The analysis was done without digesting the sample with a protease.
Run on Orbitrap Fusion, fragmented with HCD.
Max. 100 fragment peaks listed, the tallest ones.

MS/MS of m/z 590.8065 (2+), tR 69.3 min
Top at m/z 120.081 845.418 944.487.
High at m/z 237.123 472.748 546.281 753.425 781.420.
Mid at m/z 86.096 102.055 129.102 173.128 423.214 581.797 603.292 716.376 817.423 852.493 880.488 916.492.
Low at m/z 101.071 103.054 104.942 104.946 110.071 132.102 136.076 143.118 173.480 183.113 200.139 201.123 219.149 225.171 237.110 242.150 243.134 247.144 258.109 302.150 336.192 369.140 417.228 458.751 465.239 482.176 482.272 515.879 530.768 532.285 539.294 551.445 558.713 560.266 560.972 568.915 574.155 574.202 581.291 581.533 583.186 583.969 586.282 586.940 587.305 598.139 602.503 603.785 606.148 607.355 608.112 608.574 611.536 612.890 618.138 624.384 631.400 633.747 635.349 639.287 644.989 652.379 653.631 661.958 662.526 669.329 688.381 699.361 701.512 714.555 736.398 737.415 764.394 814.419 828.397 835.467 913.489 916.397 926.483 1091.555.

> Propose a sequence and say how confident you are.
- RLM(+15.99)EGLEVFA: 99%

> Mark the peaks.
b_8 944.487; imm(F) 120.081; b_7 845.418; y_2 237.123; b_9 2+ 546.281; b_8 2+ 472.748; b_7-CH4SO 781.420; b_6 716.376; imm(L/I) 86.096; b_8-CH4SO 880.488; a_8 916.492; b_5 603.292; b_7 2+ 423.214; a_7 817.423; imm(E) 102.055; precursor-H2O 2+ 581.797; b_6-CH4SO 652.379; a_6 688.381; internal VF-CO 219.149; y_3 336.192; internal VF 247.144; internal LE 243.134; b_5-CH4SO 539.294; b_5 2+ 302.150; y_4 465.239; b_3 417.228; b_9 1091.555; b_4-CH4SO 482.272; b_7-NH3 828.397; b_8-H2O 926.483

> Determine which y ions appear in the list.
y2, y3 and y4.